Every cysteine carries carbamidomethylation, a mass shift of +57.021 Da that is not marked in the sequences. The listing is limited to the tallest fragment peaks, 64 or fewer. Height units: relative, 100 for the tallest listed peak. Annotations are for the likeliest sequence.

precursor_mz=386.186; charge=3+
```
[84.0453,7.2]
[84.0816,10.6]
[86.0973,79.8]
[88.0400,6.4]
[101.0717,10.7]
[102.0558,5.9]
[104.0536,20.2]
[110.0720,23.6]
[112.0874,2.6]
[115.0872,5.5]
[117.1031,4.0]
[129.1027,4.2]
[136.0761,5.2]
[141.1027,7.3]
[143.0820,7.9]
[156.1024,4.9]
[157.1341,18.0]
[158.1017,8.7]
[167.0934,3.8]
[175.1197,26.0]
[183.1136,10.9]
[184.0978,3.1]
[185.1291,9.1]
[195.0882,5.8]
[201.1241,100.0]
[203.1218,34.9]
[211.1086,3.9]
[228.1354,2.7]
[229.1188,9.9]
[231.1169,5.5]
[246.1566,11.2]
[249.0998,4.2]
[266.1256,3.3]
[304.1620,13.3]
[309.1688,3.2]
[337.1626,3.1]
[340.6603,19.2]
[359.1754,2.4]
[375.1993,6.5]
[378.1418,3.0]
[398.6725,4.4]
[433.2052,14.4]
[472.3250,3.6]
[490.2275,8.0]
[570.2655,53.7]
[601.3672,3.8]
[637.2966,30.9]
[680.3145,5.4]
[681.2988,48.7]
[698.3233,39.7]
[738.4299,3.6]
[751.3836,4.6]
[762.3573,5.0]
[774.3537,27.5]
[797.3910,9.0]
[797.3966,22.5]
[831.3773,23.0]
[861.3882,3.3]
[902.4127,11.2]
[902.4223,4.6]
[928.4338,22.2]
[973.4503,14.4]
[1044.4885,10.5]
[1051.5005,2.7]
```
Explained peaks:
175.12 → y1 +R
304.16 → y2 +E
433.21 → y3 +E
570.27 → y4 +H
698.32 → y5 +Q
797.39 → y6 +V
928.43 → y7 +M
229.12 → b2 +DL
680.31 → y5-H2O
681.30 → y5-NH3
340.66 → y5-H2O^2
211.11 → b2-H2O
88.04 → a1
201.12 → a2
203.12 → int. MV-CO
228.14 → int. VQ
231.12 → int. MV
266.13 → int. QH
359.18 → int. MVQ
84.05 → imm(E-H2O)
86.10 → imm(L/I)
101.07 → imm(Q)
102.06 → imm(E)
104.05 → imm(M)
110.07 → imm(H)
112.09 → imm(R-NH3)
Interpretation: DLMVQHEER 0.99
Mods: none; Explained intensity: 64%; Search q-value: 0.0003; Observed mass: 1155.536 Da; Order taken from the database: D1-L2

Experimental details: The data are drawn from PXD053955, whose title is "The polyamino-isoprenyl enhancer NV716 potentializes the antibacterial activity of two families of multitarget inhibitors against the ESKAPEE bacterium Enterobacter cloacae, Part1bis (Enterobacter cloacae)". organism=Enterobacter cloacae. Sample conditions: strain: ATCC 23355; material: cell lysate; extract: streptavidin enrichment of click-labelled proteins. Proteins were subjected to digestion with trypsin. For these measurements the instrument was Q Exactive Plus. Charge deconvolution was applied to those fragments whose charge was readable.